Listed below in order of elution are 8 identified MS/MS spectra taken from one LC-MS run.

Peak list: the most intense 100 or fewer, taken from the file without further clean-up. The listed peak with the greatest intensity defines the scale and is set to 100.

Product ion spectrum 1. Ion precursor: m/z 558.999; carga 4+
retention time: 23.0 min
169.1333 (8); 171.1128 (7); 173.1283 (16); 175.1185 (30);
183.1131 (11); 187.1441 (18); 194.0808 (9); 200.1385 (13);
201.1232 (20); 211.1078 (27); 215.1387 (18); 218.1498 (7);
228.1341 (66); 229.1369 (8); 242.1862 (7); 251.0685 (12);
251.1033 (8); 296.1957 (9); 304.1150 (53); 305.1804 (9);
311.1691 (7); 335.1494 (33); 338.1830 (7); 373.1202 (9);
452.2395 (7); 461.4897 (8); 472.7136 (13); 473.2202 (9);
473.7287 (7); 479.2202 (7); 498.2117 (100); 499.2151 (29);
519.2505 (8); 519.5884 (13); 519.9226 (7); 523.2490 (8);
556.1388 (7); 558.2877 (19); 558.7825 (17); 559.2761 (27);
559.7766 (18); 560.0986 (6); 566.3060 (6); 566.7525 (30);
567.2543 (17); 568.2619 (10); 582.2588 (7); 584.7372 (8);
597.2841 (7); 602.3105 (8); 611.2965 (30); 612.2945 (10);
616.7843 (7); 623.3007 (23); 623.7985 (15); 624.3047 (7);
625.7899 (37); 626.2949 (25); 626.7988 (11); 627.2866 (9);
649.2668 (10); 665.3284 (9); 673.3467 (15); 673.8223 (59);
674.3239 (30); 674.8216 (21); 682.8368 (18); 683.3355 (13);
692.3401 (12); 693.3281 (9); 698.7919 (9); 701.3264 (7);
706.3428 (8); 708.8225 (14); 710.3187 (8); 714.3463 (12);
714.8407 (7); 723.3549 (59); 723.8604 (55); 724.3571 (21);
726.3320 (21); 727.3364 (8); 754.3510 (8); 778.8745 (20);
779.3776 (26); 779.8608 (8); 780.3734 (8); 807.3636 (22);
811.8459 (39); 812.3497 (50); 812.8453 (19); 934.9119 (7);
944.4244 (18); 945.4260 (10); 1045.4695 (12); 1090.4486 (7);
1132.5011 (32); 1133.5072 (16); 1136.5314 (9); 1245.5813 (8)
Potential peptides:
- KLEGSSAYYHGGPC(cam)DLYC(cam)R	almost certain
Assignments:
ion	m/z
y1 +R	175.1185
y2 +C(cam)	335.1494
y3 +Y	498.2117
y4 +L	611.2965
y5 +D	726.3320
b2 +KL	242.1862
b6	602.3105
b7 +A	673.3467
b10 +YYH	1136.5314
b11²⁺ +G	597.2841
b12²⁺ +G	625.7899
b15²⁺ +PC(cam)D	811.8459
b12-H2O²⁺	616.7843
int PC(cam)DLY	649.2668
y3 13C	499.2151
y4 13C	612.2945
b12²⁺ 13C	626.2949
b12²⁺ 13C2	626.7988
y5 13C	727.3364
b15²⁺ 13C	812.3497
b15²⁺ 13C2	812.8453
Likely also present: VQVTLSTHDC(cam)GGLSAK, charge 3, m/z 558.28; its peaks: y2 218.1498, b2 228.1341, y3 305.1804, y7 692.3401, y8 807.3636, y9 944.4244, y10 1045.4695, y11 1132.5011, y12 1245.5813

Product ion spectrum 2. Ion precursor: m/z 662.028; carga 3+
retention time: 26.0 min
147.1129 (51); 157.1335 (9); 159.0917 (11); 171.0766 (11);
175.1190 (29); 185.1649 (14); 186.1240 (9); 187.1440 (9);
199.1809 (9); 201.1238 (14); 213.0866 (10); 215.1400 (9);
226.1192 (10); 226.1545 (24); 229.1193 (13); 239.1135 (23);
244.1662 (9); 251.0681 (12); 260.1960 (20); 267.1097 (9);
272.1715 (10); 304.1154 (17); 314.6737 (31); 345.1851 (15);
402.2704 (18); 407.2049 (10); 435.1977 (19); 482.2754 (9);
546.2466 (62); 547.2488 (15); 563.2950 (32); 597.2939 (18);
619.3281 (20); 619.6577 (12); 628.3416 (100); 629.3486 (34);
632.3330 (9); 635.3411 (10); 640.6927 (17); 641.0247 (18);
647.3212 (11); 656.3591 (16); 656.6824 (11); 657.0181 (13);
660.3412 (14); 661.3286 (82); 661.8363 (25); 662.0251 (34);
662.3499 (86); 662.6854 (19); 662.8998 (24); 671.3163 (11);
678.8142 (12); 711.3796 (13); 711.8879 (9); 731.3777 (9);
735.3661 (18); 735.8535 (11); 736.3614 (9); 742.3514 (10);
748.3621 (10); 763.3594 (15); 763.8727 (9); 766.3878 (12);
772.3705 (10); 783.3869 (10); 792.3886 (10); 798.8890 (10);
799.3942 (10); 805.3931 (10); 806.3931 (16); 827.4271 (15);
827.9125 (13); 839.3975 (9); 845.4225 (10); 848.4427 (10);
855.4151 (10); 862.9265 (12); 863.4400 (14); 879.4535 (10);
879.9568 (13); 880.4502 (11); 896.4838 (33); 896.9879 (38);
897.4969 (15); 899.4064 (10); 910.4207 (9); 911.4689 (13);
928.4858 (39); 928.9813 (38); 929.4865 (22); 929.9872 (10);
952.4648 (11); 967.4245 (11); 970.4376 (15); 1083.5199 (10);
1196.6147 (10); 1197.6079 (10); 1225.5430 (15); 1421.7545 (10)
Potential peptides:
- KPAEHPKYEEM(ox)IIAAIK	highly likely
Assignments:
ion	m/z
y1 +K	147.1129
y2 +I	260.1960
y4 +AA	402.2704
y10	1196.6147
y12 +PK	1421.7545
y12²⁺	711.3796
y15²⁺ +AEH	879.9568
y16²⁺ +P	928.4858
y16³⁺	619.3281
b2 +KP	226.1545
b5 +AEH	563.2950
b6 +P	660.3412
b11²⁺	678.8142
b12²⁺ +I	735.3661
b14²⁺ +IA	827.4271
b15²⁺ +A	862.9265
y16-CH4SO²⁺	896.4838
b13-NH3²⁺	783.3869
prec-CH4SO³⁺	640.6927
prec-NH3³⁺	656.3591
prec³⁺	662.0251
int PAEH	435.1977
y16³⁺ 13C	619.6577
prec-CH4SO³⁺ 13C	641.0247
y12²⁺ 13C	711.8879
y16-CH4SO²⁺ 13C	896.9879
y16-CH4SO²⁺ 13C2	897.4969
y16²⁺ 13C	928.9813
y16²⁺ 13C2	929.4865
y16²⁺ 13C3	929.9872
y10 13C	1197.6079

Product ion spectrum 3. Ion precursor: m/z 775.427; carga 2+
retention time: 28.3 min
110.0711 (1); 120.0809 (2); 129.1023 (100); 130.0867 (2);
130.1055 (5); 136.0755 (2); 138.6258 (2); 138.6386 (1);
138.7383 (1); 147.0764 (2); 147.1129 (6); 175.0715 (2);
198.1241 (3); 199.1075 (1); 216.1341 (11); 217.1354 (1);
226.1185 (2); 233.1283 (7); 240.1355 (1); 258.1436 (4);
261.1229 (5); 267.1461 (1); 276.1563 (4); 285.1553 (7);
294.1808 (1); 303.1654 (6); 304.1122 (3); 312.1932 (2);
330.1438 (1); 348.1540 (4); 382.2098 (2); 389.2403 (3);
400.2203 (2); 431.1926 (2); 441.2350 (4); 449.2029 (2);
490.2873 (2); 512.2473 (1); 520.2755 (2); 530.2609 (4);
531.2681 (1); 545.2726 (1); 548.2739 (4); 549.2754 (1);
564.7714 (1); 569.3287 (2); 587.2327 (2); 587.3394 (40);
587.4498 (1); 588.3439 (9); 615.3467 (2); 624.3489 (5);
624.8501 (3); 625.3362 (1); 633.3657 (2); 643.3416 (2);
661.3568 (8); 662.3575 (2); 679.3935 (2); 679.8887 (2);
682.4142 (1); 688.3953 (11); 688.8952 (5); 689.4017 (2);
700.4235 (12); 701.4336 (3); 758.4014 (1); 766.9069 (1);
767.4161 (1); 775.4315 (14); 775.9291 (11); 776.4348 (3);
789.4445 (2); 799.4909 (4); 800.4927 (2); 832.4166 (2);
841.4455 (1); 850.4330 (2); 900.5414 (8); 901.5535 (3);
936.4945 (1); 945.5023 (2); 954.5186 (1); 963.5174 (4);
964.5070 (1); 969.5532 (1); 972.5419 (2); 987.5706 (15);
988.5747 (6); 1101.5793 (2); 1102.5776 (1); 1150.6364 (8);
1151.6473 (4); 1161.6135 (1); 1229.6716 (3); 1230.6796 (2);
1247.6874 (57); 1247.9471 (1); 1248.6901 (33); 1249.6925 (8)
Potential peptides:
- SSKPYSTVLPTLEK	almost certain
Assignments:
ion	m/z
y1 +K	147.1129
y2 +E	276.1563
y3 +L	389.2403
y4 +T	490.2873
y5 +P	587.3394
y6 +L	700.4235
y7 +V	799.4909
y8 +T	900.5414
y9 +S	987.5706
y10 +Y	1150.6364
y11 +P	1247.6874
y11²⁺	624.3489
y12²⁺ +K	688.3953
b2 +SS	175.0715
b3 +K	303.1654
b4 +P	400.2203
b8	850.4330
b9 +L	963.5174
b11 +PT	1161.6135
y1-H2O	129.1023
y1-NH3	130.0867
y2-H2O	258.1436
y5-H2O	569.3287
y6-H2O	682.4142
y9-H2O	969.5532
y11-H2O	1229.6716
y11-H2O²⁺	615.3467
y12-H2O²⁺	679.3935
b3-H2O	285.1553
b4-H2O	382.2098
b5-H2O	545.2726
b8-H2O	832.4166
b9-H2O	945.5023
a2	147.0764
prec-NH3²⁺	766.9069
prec²⁺	775.4315
int SK-H2O	198.1241
int PT	199.1075
int SK	216.1341
int PY-CO	233.1283
int PY	261.1229
int LPT-H2O	294.1808
int LPT	312.1932
int PYS-H2O	330.1438
int PYS	348.1540
int PTLE	441.2350
int PYST	449.2029
int PYSTV	548.2739
int PYSTVL	661.3568
Y immonium	136.0755
y1-H2O 13C	130.1055
int SK 13C	217.1354
int PYSTV 13C	549.2754
y5 13C	588.3439
y11²⁺ 13C	624.8501
int PYSTVL 13C	662.3575
y12²⁺ 13C	688.8952
y12²⁺ 13C2	689.4017
prec²⁺ 13C	775.9291
prec²⁺ 13C2	776.4348
y7 13C	800.4927
y9 13C	988.5747
y10 13C	1151.6473
y11-H2O 13C	1230.6796
y11 13C	1248.6901
y11 13C2	1249.6925

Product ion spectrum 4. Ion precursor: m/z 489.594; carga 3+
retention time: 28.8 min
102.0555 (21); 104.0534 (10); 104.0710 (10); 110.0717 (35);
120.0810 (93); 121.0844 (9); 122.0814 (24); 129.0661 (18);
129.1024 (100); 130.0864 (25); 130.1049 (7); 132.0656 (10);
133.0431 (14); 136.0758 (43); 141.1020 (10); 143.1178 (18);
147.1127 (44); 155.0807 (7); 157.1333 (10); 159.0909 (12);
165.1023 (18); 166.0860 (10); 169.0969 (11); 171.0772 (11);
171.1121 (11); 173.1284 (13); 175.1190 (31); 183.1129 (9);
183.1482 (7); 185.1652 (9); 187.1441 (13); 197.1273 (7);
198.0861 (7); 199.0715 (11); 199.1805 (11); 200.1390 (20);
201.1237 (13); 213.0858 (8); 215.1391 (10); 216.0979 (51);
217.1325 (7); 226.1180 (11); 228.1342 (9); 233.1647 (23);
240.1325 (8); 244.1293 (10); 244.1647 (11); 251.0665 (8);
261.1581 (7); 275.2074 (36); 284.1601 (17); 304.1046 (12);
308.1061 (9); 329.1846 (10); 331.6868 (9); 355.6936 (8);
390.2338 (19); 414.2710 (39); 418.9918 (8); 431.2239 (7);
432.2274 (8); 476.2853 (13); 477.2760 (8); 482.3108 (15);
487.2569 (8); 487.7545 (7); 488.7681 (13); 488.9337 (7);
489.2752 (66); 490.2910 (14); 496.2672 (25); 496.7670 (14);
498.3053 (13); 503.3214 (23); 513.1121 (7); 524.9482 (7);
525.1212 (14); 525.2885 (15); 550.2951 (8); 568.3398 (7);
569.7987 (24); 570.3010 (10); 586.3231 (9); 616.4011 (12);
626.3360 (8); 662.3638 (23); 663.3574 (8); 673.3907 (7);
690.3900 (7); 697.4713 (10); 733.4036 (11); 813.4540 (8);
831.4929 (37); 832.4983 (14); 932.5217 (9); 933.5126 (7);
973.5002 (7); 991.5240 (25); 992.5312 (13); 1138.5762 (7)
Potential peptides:
- TNIFC(cam)GGTLIDKK	almost certain
Assignments:
ion	m/z
y1 +K	147.1127
y2 +K	275.2074
y3 +D	390.2338
y4 +I	503.3214
y5 +L	616.4011
y8 +GGT	831.4929
y9 +C(cam)	991.5240
y9²⁺	496.2672
y10²⁺ +F	569.7987
y11²⁺ +I	626.3360
b2 +TN	216.0979
b3 +I	329.1846
y1-H2O	129.1024
y1-NH3	130.0864
y9-H2O²⁺	487.2569
b2-H2O	198.0861
b2-NH3	199.0715
F immonium	120.0810
C(cam) immonium	133.0431
F immonium 13C	121.0844
y1-H2O 13C	130.1049
y9-H2O²⁺ 13C	487.7545
y9²⁺ 13C	496.7670
y10²⁺ 13C	570.3010
y8 13C	832.4983
y9 13C	992.5312

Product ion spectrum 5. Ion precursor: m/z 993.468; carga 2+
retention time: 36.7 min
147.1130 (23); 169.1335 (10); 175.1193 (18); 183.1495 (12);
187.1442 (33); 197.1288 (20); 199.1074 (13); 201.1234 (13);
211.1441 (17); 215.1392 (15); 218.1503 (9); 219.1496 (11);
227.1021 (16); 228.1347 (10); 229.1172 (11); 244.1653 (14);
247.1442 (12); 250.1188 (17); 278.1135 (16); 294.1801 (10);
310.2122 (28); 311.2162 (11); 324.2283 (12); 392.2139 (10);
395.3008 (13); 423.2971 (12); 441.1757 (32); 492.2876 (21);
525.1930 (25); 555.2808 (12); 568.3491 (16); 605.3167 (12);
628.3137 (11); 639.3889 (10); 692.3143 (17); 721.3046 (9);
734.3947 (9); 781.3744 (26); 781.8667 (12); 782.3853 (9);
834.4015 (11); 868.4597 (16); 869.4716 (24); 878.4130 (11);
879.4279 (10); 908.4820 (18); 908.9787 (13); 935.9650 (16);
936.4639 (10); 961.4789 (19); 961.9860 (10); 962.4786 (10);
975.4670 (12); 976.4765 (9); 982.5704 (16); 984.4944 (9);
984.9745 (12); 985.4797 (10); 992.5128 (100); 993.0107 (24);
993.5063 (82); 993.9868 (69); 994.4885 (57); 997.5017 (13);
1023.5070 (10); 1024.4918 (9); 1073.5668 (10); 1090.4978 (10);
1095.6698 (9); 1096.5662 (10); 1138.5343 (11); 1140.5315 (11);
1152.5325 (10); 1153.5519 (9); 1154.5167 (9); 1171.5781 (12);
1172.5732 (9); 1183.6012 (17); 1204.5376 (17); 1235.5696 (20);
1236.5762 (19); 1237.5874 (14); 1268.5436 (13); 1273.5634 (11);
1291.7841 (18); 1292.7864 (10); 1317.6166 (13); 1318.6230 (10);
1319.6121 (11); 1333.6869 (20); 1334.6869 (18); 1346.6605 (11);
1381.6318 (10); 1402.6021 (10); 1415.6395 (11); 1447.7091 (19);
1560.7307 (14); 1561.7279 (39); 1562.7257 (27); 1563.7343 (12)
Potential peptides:
- FVMNLLNEM(ox)SVGM(ox)QANR	highly likely
Assignments:
ion	m/z
y1 +R	175.1193
y6	692.3143
y8 +SV	878.4130
y10 +EM(ox)	1154.5167
y11 +N	1268.5436
y12 +L	1381.6318
b2 +FV	247.1442
b5 +MNL	605.3167
b8 +LNE	961.4789
y6-CH4SO	628.3137
y11-CH4SO	1204.5376
y12-CH4SO	1317.6166
b9-H2O	1090.4978
b14-CH4SO	1562.7257
a2	219.1496
b8 13C	962.4786
y12-CH4SO 13C	1318.6230
b14-CH4SO 13C	1563.7343
Likely also present: NYYVTYSVEGGPYLAYK, charge 2, m/z 993.98; its peaks: y1 147.1130, b2 278.1135, b3 441.1757, y8 868.4597, y9 997.5017, y10 1096.5662, y11 1183.6012, y12 1346.6605, y13 1447.7091

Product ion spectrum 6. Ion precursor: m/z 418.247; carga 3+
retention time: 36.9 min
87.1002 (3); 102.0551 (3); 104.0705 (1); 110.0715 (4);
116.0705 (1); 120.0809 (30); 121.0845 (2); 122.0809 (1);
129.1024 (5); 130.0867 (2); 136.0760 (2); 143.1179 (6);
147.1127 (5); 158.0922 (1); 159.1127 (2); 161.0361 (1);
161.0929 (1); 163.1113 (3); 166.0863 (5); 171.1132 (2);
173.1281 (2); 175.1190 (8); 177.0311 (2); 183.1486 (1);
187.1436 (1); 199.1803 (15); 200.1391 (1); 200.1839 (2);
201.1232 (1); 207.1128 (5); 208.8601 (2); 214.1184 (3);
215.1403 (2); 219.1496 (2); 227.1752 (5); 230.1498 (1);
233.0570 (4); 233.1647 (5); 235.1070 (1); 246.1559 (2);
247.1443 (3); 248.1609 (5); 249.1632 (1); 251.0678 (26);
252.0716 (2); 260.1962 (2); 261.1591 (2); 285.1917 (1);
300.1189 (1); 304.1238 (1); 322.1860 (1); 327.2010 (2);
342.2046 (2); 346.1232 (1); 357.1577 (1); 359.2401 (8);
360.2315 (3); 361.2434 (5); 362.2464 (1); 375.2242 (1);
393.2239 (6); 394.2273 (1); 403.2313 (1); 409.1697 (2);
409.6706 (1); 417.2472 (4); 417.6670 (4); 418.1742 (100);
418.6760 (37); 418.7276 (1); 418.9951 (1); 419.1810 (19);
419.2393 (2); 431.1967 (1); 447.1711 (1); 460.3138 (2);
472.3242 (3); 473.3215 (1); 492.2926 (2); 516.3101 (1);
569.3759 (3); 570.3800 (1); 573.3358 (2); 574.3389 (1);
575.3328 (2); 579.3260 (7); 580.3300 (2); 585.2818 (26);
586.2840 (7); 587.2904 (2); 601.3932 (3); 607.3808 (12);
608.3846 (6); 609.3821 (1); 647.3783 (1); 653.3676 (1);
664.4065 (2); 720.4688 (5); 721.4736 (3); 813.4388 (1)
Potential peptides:
- VNILDEPIIAR	highly likely
Assignments:
ion	m/z
y1 +R	175.1190
y2 +A	246.1559
y3 +I	359.2401
y4 +I	472.3242
y5 +P	569.3759
y5²⁺	285.1917
y7 +DE	813.4388
b2 +VN	214.1184
b3 +I	327.2010
y1-NH3	158.0922
E immonium	102.0551
y5 13C	570.3800
Likely also present: TSEELLSVAFR, charge 3, m/z 417.89; its peaks: y2 322.1860, y3 393.2239, b4 447.1711, y4 492.2926, y5 579.3260

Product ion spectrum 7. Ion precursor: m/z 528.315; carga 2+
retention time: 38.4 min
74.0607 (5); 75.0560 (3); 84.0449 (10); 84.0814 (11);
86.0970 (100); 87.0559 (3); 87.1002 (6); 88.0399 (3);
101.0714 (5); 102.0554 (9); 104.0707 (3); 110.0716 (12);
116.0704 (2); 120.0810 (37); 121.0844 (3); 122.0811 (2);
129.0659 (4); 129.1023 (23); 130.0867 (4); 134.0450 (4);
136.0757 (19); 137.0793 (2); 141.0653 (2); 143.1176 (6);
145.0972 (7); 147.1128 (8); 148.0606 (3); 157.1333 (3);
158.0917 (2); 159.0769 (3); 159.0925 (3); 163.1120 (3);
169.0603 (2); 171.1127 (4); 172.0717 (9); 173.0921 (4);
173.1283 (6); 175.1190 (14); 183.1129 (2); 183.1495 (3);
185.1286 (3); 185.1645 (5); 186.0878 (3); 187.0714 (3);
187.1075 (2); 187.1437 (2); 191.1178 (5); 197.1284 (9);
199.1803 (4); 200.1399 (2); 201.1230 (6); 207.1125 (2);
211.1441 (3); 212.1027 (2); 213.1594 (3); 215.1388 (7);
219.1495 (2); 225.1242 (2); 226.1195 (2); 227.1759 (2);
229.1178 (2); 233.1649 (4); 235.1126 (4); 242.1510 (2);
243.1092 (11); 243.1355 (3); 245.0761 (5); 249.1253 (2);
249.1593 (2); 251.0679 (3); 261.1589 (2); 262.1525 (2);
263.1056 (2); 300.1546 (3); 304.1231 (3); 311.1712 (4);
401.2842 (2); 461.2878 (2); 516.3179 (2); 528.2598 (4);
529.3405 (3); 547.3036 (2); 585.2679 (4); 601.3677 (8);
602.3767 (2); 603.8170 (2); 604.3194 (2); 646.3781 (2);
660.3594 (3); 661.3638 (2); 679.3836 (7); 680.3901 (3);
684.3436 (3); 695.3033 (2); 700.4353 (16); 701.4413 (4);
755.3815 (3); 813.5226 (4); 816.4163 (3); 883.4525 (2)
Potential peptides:
- GNAIVAELLR	almost certain
Assignments:
ion	m/z
y1 +R	175.1190
y3 +LL	401.2842
y5 +AE	601.3677
y6 +V	700.4353
y7 +I	813.5226
b2 +GN	172.0717
b3 +A	243.1092
y1-NH3	158.0917
int VAE	300.1546
E-H2O immonium	84.0449
L/I immonium	86.0970
N immonium	87.0559
E immonium	102.0554
L/I immonium 13C	87.1002
y5 13C	602.3767
y6 13C	701.4413

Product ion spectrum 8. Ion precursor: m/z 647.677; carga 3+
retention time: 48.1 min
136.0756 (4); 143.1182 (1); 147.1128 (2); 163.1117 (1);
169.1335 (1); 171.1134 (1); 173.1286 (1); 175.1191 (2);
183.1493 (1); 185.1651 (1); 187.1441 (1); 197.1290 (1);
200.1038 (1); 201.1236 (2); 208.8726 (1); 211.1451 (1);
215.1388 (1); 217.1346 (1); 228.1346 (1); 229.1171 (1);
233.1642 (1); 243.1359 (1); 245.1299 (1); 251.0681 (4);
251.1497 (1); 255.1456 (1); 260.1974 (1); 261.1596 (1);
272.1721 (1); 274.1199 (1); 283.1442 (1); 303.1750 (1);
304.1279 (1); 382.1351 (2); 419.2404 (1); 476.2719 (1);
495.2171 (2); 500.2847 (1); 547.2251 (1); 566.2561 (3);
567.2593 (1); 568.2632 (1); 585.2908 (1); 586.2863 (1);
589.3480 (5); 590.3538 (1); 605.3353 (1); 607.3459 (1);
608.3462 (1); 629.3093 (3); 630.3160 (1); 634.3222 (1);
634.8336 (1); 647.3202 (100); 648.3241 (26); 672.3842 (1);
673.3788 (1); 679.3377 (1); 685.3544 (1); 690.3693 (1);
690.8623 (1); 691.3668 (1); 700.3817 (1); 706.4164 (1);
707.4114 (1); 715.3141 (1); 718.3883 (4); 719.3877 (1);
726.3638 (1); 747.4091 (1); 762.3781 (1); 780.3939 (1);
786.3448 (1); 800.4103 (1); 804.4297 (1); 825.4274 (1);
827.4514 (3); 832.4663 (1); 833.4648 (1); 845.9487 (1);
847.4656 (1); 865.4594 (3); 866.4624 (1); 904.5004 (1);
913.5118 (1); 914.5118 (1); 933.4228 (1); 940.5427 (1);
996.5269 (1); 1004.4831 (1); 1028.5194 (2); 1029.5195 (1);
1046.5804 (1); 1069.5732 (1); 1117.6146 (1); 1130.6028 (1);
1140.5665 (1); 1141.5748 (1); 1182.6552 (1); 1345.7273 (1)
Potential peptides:
- LKDPFLAQYFEGIFPR	almost certain
Assignments:
ion	m/z
y1 +R	175.1191
y2 +P	272.1721
y3 +F	419.2404
y5 +GI	589.3480
y6 +E	718.3883
y7 +F	865.4594
y8 +Y	1028.5194
b8	913.5118
y2-NH3	255.1456
y6-H2O	700.3817
Y immonium	136.0756
y5 13C	590.3538
y6 13C	719.3877
y7 13C	866.4624
b8 13C	914.5118
y8 13C	1029.5195

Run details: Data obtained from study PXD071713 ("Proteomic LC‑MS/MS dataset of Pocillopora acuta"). Species of origin: Pocillopora acuta. Sample details: material: whole larvae (pool of 10); time: stage 4 settler. Cleavage enzyme: trypsin. MS instrument: Q Exactive HF | fragmentation: HCD.